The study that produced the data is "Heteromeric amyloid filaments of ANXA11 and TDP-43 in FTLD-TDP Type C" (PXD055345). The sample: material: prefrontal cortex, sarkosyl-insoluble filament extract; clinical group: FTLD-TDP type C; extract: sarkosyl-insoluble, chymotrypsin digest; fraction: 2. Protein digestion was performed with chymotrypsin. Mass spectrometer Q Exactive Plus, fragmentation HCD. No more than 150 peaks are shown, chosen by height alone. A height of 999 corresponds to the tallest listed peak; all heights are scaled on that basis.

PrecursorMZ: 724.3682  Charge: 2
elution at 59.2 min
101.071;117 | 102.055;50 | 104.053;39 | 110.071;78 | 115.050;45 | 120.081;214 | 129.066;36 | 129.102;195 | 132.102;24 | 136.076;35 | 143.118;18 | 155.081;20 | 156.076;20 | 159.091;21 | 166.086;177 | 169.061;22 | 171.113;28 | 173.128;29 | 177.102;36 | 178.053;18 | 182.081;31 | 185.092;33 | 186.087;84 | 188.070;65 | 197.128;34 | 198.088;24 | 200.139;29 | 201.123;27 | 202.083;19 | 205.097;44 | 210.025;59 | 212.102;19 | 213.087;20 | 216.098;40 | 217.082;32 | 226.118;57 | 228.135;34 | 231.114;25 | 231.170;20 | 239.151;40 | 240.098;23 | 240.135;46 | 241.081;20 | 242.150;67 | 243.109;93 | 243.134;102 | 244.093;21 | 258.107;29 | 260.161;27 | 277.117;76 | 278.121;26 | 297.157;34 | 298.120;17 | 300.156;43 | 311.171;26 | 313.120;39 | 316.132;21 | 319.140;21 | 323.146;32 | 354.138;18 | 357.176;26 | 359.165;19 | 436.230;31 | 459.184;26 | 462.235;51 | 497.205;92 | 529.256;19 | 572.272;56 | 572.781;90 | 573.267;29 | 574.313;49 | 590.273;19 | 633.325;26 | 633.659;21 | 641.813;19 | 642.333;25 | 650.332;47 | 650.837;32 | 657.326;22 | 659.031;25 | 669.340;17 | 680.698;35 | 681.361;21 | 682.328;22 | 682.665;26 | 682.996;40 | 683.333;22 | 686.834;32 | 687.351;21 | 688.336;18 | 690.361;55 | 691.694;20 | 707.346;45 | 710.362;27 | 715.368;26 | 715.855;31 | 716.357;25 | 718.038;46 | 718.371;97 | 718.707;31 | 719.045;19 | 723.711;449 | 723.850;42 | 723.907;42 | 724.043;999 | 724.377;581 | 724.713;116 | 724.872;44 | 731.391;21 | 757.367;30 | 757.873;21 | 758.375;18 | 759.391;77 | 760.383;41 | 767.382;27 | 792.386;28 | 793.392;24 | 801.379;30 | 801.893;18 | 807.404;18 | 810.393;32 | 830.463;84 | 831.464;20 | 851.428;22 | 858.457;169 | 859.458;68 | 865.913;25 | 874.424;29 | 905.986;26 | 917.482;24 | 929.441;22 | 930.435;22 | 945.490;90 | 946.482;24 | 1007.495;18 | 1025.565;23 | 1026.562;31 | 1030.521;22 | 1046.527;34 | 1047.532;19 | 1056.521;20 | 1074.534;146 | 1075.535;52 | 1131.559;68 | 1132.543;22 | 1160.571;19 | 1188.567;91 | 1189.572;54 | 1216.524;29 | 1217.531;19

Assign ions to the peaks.
- 132.102: y1
- 260.161: y2
- 590.273: y6
- 874.424: y9
- 1030.521: y10
- 205.097: b2
- 319.140: b3
- 574.313: b5
- 759.391: b7
- 858.457: b8
- 945.490: b9
- 1074.534: b10
- 1131.559: b11
- 1188.567: b12
- 242.150: y2-H2O
- 243.134: y2-NH3
- 300.156: y3-NH3
- 357.176: y4-NH3
- 572.272: y6-H2O
- 687.351: y13-NH3^2+
- 1056.521: b10-H2O
- 529.256: b10-NH3^2+
- 177.102: a2
- 731.391: a7
- 830.463: a8
- 715.368: precursor-H2O^2+
- 715.855: precursor-NH3^2+
- 243.109: int. GGQ
- 244.093: int. EGG
- 101.071: imm(Q)
- 102.055: imm(E)
- 120.081: imm(F)
- 716.357: precursor-NH3^2+ iso1
- 831.464: a8 iso1
- 859.458: b8 iso1
- 1075.535: b10 iso1
- 1189.572: b12 iso1

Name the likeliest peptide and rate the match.
GFNVRGQVSEGGQL, high, 99%